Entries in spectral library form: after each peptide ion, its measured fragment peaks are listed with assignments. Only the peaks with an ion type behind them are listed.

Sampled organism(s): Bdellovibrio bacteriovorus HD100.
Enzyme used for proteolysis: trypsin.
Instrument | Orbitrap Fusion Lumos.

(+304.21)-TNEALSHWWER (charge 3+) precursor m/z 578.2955
110.07:32 immonium H
175.12:31 y1
225.10:14 internal-SH
406.26:23 b1
407.19:26 y5^2+
490.24:37 y3
520.30:49 b2
621.35:12 a3
649.35:79 b3
676.32:100 y4
720.38:79 b4
813.38:43 y5
833.47:21 b5
900.41:68 y6
902.49:15 b6-H2O
920.50:19 b6
1013.50:28 y7
1084.54:21 y8
Chance of being right: 99%

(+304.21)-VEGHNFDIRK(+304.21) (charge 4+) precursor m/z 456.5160
110.07:42 immonium H
305.21:23 intact tag
360.76:100 y3^2+
364.21:12 b4^2+
404.28:22 b1
421.23:19 b5^2+
451.32:31 y1
505.33:11 a2
533.33:12 b2
548.82:22 y6^2+
552.27:19 b7^2+
590.34:59 b3
Chance of being right: 99%

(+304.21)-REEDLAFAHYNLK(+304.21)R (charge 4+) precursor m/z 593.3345
110.07:77 immonium H
305.21:12 intact tag
360.20:11 b3^2+
417.72:100 b4^2+
474.26:14 b5^2+
509.78:26 b6^2+
583.31:37 b7^2+
589.08:27 prec-NH3^4+
589.33:26 prec-NH3^4+ 13C
603.36:19 y7^2+
618.83:42 b8^2+
676.89:22 y8^2+
687.36:20 b9^2+
817.40:25 b4-NH3
825.91:10 b11^2+
834.43:14 b4
1208.66:9 a8
1236.65:23 b8
Chance of being right: 99%

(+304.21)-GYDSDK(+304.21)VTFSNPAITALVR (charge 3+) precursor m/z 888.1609
305.21:59 intact tag
362.24:20 b1
559.36:34 y5
637.85:47 b6^2+
640.33:66 b3
687.38:52 b7^2+
737.90:38 b8^2+
840.53:100 y8
842.38:69 b5
854.95:22 b10^2+
882.49:41 prec-NH3^3+
911.05:58 y14^2+
911.55:74 y14^2+ 13C
911.97:68 b11^2+
954.57:27 y9
1012.08:41 y16^2+
1041.60:55 y10
1188.67:44 y11
1289.72:79 y12
1388.79:26 y13
Chance of being right: 99%

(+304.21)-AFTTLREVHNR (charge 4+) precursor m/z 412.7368
110.07:15 immonium H
120.08:68 immonium F
175.12:13 y1
213.61:7 y3^2+
272.13:8 y2-NH3
289.16:18 y2
305.21:30 intact tag
348.26:40 a1
376.25:100 b1
426.22:18 y3
462.26:28 y7^2+
504.27:16 y8-NH3^2+
512.78:59 y8^2+
523.32:31 b2
525.28:10 y4
554.80:18 y9-NH3^2+
563.31:83 y9^2+
627.84:7 y10-H2O^2+
Chance of being right: 99%

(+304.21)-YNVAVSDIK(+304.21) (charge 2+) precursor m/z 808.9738
305.21:42 intact tag
440.28:23 a1
451.32:69 y1
468.28:55 b1
564.40:73 y2
582.32:57 b2
653.39:25 a3
661.42:18 y3-H2O
679.43:24 y3
681.39:71 b3
752.43:100 b4
766.46:88 y4
799.97:27 prec-H2O^2+
851.49:78 b5
865.53:47 y5
936.57:51 y6
938.53:13 b6
1035.64:15 y7
1053.55:85 b7
1149.68:33 y8
1166.63:28 b8
Chance of being right: 90%